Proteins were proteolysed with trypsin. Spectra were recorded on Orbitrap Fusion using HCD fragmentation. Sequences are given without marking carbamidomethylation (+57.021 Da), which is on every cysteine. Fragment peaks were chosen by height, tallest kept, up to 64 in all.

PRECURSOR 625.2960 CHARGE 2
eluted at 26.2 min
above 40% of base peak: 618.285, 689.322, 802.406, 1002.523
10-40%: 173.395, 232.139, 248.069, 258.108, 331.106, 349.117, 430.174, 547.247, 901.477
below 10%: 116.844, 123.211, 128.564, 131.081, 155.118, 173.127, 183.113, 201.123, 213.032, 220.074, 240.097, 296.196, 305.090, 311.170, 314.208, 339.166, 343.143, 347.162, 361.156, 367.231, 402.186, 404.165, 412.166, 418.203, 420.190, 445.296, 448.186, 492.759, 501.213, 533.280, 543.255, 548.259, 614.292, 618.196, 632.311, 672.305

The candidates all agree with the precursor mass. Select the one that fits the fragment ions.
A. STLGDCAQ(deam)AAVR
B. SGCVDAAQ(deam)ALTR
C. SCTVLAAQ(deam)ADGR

Which one? C, SCTVLAAQ(deam)ADGR. How many b and y ions match? 0 for A, 2 for B and 13 for C.

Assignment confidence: confident
Fragment annotation: 173.13 TV-CO internal, 183.11 TV-H2O internal, 201.12 TV internal, 220.07 a2, 232.14 y2, 248.07 b2, 296.20 TVL-H2O internal, 314.21 TVL internal, 331.11 b3-H2O, 343.14 CTV-H2O internal, 347.16 y3, 349.12 b3, 361.16 CTV internal, 418.20 y4, 420.19 a4, 430.17 b4-H2O, 448.19 b4, 492.76 y10-H2O 2+, 543.26 b5-H2O, 547.25 y5, 614.29 b6-H2O, 618.29 y6, 632.31 b6, 672.31 y7-NH3, 689.32 y7, 802.41 y8, 901.48 y9, 1002.52 y10